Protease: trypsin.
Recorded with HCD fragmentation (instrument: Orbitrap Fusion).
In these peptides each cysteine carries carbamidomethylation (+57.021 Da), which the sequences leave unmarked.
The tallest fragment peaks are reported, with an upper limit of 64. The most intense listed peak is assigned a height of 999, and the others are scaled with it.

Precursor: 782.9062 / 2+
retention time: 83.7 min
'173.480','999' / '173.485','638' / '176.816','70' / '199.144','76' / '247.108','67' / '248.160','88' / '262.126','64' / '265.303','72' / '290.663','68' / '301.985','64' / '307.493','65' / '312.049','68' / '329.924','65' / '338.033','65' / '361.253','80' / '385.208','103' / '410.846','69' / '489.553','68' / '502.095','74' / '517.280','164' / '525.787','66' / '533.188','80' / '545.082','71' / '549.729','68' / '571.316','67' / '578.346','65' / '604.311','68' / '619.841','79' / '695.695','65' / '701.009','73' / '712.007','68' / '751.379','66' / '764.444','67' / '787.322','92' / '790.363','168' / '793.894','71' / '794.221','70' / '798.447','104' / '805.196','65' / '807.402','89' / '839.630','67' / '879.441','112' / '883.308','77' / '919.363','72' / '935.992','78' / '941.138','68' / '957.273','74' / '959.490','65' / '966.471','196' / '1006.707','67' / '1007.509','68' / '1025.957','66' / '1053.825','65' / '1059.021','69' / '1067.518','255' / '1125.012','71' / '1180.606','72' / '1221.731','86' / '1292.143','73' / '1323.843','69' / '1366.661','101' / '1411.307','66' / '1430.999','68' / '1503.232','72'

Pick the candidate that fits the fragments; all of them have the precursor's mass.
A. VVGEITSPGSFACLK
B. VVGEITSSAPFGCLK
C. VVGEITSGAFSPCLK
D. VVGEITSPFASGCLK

Choice C (VVGEITSGAFSPCLK). Match counts for b and y ions: 7 for A, 7 for B, 10 for C and 7 for D.

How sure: 99%
Marked peaks:
- 199.14: b2
- 385.21: b4
- 517.28: y4
- 604.31: y5
- 751.38: y6
- 879.44: y8
- 966.47: y9
- 1067.52: y10
- 1180.61: y11
- 1366.66: y13